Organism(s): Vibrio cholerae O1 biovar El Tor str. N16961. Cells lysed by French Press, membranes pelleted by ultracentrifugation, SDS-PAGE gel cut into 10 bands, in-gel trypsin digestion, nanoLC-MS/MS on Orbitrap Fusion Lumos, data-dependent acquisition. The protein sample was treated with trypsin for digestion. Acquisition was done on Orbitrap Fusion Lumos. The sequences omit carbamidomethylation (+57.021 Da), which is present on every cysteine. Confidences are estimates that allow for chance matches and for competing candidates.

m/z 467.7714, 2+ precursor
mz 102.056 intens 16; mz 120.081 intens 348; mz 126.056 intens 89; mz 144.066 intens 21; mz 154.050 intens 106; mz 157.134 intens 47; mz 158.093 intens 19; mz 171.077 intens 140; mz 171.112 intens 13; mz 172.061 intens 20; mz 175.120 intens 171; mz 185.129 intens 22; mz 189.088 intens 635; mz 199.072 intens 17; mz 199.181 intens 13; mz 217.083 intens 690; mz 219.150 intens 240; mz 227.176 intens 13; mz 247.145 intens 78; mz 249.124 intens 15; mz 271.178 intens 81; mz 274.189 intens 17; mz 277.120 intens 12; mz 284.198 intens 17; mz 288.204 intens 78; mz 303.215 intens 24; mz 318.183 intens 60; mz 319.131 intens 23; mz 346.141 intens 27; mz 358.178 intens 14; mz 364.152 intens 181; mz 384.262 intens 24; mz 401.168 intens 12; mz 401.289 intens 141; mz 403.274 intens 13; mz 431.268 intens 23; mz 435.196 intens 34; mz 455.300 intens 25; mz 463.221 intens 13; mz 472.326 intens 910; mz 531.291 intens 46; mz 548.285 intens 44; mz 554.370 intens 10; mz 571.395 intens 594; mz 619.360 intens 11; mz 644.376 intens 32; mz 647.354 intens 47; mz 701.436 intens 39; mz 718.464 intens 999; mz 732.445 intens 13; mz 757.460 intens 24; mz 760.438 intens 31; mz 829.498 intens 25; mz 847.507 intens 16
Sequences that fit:
  SEFVAILR - very high, 99%
Modifications: none; Chemical formula: C43H71N11O12; Calculated mass: 933.5284 Da; Precursor error: -0.1 ppm; Backbone bonds with an ion: 7 of 7; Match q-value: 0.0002; Organism: Vibrio cholerae; Precursor neutral mass: 933.528 Da; Residues whose order the peaks leave open: none
Annotation: 175.120 = y1; 288.204 = y2; 401.289 = y3; 472.326 = y4; 571.395 = y5; 718.464 = y6; 847.507 = y7; 217.083 = b2; 364.152 = b3; 463.221 = b4; 158.093 = y1-NH3; 271.178 = y2-NH3; 384.262 = y3-NH3; 455.300 = y4-NH3; 554.370 = y5-NH3; 701.436 = y6-NH3; 829.498 = y7-H2O; 199.072 = b2-H2O; 346.141 = b3-H2O; 189.088 = a2; 157.134 = AI-CO internal; 171.112 = VA internal; 185.129 = AI internal; 199.181 = IL-CO internal; 219.150 = FV-CO internal; 227.176 = IL internal; 247.145 = FV internal; 249.124 = EF-CO internal; 277.120 = EF internal; 284.198 = VAI internal; 318.183 = FVA internal; 431.268 = FVAI internal; 102.056 = immonium E; 120.081 = immonium F